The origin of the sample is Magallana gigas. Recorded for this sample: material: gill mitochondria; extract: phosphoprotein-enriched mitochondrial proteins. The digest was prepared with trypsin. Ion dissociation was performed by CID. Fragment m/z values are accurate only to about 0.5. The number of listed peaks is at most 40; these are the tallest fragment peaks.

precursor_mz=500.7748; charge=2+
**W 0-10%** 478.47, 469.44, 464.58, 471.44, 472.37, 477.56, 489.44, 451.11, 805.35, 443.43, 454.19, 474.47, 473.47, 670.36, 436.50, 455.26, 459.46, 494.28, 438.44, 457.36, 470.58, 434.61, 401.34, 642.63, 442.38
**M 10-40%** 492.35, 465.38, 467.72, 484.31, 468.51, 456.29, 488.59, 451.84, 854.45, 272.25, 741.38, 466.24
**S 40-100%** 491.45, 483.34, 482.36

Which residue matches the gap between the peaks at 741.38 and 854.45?
The match is leucine or isoleucine (L/I): gap 113.07, residue mass 113.08.

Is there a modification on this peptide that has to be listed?
None to report.

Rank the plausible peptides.
RPEASEAIK [0.90]

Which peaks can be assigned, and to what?
b(4): 454.19
b(6) +SE: 670.36
b(7) +A: 741.38
b(8) +I: 854.45
y(4)-H2O: 442.38
parent-H2O++: 491.45

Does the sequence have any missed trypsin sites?
It has none.

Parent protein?
Ephexin-1 (A0A8W8JUA0), residues 1272 to 1280 (other genes whose proteins hold it: 2).

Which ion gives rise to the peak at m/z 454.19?
Peak at m/z 454.19, assigned b(4): the first 4 residues (RPEA), charge 1+.

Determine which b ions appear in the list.
b4, b6, b7 and b8.